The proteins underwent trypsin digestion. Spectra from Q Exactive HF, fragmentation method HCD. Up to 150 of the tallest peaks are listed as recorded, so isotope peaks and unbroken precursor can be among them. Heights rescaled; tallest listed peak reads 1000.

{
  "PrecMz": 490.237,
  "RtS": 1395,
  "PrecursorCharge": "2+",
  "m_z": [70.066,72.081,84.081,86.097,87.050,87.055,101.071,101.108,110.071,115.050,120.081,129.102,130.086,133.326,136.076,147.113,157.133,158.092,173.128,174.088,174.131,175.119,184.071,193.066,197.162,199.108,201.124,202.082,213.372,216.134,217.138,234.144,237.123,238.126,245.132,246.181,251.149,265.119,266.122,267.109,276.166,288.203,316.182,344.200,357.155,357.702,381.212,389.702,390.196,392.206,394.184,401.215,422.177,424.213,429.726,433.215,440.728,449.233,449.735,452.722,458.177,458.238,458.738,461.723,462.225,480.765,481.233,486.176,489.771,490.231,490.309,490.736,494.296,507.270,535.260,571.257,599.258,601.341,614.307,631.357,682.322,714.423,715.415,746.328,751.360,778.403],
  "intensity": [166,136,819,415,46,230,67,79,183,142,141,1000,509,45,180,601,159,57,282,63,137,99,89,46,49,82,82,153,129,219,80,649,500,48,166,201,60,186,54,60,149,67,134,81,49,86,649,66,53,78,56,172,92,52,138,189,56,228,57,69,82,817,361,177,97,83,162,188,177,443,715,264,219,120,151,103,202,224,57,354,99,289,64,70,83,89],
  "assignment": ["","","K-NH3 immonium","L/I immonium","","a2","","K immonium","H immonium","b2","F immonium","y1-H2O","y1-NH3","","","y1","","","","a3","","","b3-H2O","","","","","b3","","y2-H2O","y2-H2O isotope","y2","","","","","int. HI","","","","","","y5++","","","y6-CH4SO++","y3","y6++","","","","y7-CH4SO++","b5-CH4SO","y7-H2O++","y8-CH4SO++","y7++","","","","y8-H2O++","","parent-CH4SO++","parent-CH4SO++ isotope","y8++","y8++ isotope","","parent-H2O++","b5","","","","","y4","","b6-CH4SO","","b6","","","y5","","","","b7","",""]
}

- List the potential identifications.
  GGSM[Oxidation]HIFSK [near certain]

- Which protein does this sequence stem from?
  Pyruvate dehydrogenase E1 component subunit alpha (pdhA, A0A1H4JLE7, Maribacter dokdonensis), residues 99 to 107; it is shared, with other genes numbering 1.